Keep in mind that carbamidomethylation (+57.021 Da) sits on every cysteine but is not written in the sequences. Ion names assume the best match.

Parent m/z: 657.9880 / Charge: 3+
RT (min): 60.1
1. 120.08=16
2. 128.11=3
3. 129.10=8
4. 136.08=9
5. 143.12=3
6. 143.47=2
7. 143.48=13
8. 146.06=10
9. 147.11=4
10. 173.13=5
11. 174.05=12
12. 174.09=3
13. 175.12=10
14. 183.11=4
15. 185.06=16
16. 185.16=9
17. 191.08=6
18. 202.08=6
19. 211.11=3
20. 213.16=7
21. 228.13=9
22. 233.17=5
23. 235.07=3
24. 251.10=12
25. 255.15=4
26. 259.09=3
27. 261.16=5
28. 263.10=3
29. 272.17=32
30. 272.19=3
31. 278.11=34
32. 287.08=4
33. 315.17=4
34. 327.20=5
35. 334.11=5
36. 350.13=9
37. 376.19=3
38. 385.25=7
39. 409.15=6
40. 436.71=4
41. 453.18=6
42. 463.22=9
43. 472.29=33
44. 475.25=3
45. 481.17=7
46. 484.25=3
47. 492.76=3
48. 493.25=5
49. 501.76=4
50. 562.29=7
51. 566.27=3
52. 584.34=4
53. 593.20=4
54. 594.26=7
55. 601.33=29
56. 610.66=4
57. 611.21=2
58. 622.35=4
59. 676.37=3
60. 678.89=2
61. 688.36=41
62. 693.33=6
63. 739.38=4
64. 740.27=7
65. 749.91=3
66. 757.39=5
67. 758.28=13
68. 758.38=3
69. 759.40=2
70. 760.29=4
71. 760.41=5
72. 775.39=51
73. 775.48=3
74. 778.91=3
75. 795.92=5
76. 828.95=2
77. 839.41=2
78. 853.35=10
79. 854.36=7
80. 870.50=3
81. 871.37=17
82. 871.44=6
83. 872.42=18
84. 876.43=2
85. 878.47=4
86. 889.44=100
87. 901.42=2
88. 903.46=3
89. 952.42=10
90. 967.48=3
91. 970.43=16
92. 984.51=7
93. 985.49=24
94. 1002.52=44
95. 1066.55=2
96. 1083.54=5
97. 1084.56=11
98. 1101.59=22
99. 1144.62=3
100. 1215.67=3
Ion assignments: 889.44 (y8) | 775.39 (y7) | 1002.52 (y9) | 688.36 (y6) | 278.11 (b2) | 472.29 (y4) | 272.17 (y2) | 601.33 (y5) | 985.49 (y9-NH3) | 1101.59 (y10) | 871.37 (b7) | 970.43 (b8) | 120.08 (imm(F)) | 758.28 (b6) | 1084.56 (y10-NH3) | 175.12 (y1) | 952.42 (b8-H2O) | 853.35 (b7-H2O) | 228.13 (y4-NH3++) | 463.22 (int SDFI) | 185.16 (int IV-CO) | 350.13 (int SDF) | 984.51 (y9-H2O) | 740.27 (b6-H2O) | 385.25 (y3) | 213.16 (int IV) | 481.17 (int MSDF) | 202.08 (int NS) | 409.15 (b3) | 493.25 (y9-NH3++) | 757.39 (y7-H2O) | 233.17 (int FI-CO) | 334.11 (int MSD) | 327.20 (int VLN) | 261.16 (int FI) | 593.20 (b5-H2O) | 315.17 (int LNS) | 255.15 (y2-NH3) | 436.71 (y8-NH3++) | 501.76 (y9++) | 263.10 (int DF) | 376.19 (int DFI) | 492.76 (y9-H2O++) | 174.09 (int NS-CO) | 475.25 (int DFIV) | 611.21 (b5) | 839.41 (y15-NH3++)
Peptide call: SW(kyn)MSDFIVLNSSESLPR [strong, 90%]
PTMs: oxidation to kynurenine on W2
Calculated mass: 1970.9408 Da
Backbone bonds with an ion: 14 of 16
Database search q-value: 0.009
Source protein: Condensin complex subunit dpy-26 (dpy-26, G5EGE9)
Observed mass: 1970.942 Da
Residues whose order the peaks leave open: S1-W2, S4-D5

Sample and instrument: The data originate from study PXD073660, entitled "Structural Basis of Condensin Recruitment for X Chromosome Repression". The biological material was derived from Caenorhabditis elegans. Recorded for this sample: treatment: BS3 cross-linking; dose: 0.5 mM BS3; extract: in-gel trypsin digest of cross-linked bands. Cleavage enzyme: trypsin. Measurements were performed with Orbitrap Ascend as the instrument.